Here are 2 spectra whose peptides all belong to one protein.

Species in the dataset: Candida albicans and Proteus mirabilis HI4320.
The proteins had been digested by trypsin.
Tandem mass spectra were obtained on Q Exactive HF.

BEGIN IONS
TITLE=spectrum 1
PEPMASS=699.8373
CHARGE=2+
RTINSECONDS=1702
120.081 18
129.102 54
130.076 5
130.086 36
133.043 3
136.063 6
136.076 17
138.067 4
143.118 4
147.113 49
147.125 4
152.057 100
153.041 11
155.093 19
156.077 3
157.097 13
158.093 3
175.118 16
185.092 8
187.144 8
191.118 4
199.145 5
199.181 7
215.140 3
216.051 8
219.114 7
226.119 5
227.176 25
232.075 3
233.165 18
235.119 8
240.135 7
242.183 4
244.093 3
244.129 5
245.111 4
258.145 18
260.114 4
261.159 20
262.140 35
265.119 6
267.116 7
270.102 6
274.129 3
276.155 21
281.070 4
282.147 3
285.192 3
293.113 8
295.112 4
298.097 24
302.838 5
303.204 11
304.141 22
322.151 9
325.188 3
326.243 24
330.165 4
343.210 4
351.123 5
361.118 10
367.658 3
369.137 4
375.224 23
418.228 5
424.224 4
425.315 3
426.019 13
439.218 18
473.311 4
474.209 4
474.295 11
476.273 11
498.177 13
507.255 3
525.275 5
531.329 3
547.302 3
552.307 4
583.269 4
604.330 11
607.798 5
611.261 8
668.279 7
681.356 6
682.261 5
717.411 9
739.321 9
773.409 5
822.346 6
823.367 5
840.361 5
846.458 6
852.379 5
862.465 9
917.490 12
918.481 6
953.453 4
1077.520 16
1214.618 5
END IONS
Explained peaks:
  129.102 y1-H2O
  130.086 y1-NH3
  133.043 immonium C(cam)
  147.113 y1
  157.097 a2
  185.092 b2
  244.129 y2-H2O
  245.111 y2-NH3
  262.140 y2
  304.141 b3-H2O
  322.151 b3
  330.165 TLD internal
  361.118 C[Carbamidomethyl]AE internal
  369.137 HC[Carbamidomethyl]A internal
  375.224 y3
  476.273 y4
  498.177 HC[Carbamidomethyl]AE internal
  547.302 y5
  604.330 y6
  607.798 y11²⁺
  682.261 b6
  717.411 y7
  846.458 y8
  917.490 y9
  1077.520 y10
Possible sequences: {"SPHC[Carbamidomethyl]AELGATLDK": "99%"}

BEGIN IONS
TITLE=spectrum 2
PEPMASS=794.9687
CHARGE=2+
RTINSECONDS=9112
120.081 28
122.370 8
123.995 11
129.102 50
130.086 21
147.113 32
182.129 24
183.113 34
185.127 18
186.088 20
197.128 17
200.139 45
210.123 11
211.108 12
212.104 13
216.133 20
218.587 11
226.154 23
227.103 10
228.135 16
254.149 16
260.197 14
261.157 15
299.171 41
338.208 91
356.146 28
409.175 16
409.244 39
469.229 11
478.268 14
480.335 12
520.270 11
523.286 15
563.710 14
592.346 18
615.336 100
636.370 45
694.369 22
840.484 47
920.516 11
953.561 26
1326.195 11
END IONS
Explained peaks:
  129.102 y1-H2O
  130.086 y1-NH3
  147.113 y1
  185.127 LA internal
  186.088 AN internal
  197.128 a2
  200.139 NI-CO internal
  226.154 PK internal
  227.103 PE internal
  228.135 NI internal
  260.197 y2
  299.171 LAN internal
  338.208 b3
  356.146 PEE internal
  409.244 b4
  469.229 PEEL internal
  523.286 b5
  592.346 b11-NH3²⁺
  615.336 y5
  636.370 b6
  840.484 y7
  953.561 y8
Possible sequences: {"[Gln->pyro-Glu]-QILANILPKPEELK": "99%"}

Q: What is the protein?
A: Thioredoxin (PMI2169, B4F1N7, Proteus mirabilis).

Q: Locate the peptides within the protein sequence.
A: SPHCAELGATLDK (36-48), QILANILPKPEELK (105-118).

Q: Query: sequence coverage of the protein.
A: 9% of the protein: 27 of 285 residues.